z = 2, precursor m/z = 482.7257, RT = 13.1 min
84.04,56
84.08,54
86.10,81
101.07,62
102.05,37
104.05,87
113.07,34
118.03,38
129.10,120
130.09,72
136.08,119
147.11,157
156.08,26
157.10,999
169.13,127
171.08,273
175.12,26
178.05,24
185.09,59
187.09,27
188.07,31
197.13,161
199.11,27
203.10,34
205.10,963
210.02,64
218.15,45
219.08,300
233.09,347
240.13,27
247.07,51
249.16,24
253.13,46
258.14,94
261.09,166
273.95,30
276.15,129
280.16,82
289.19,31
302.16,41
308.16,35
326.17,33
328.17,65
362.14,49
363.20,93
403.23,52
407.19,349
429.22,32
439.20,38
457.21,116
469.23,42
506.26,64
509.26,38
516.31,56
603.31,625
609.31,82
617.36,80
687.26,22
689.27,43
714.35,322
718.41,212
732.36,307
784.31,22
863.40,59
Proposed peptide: TMEPVMEK
Confidence in the match: 99%
Competing matches: none in contention
Chemical formula: C40H69N9O14S2; Calculated mass: 963.4405 Da; Error: -3.8 ppm; Matched intensity: 58%; Bond coverage: 7 of 7; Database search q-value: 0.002; Neutral mass: 963.437 Da; Residues whose order the peaks leave open: none
What each peak is: 84.04 imm. E-H2O, 84.08 imm. K-NH3, 102.05 imm. E, 104.05 imm. M, 129.10 y1-H2O, 130.09 y1-NH3, 147.11 y1, 169.13 int(PV-CO), 197.13 int(PV), 205.10 a2, 233.09 b2, 258.14 y2-H2O, 261.09 int(ME), 276.15 y2, 302.16 y5 2+, 308.16 int(EPV-H2O), 326.17 int(EPV), 328.17 int(PVM), 362.14 b3, 407.19 y3, 457.21 int(MEPV), 506.26 y4, 603.31 y5, 714.35 y6-H2O, 732.36 y6, 863.40 y7

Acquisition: Organism: Methanococcus maripaludis. Experimental condition: material: Strep-Tactin affinity-purified protein complexes. The enzyme used for digestion was trypsin. Spectra from Orbitrap Fusion Lumos.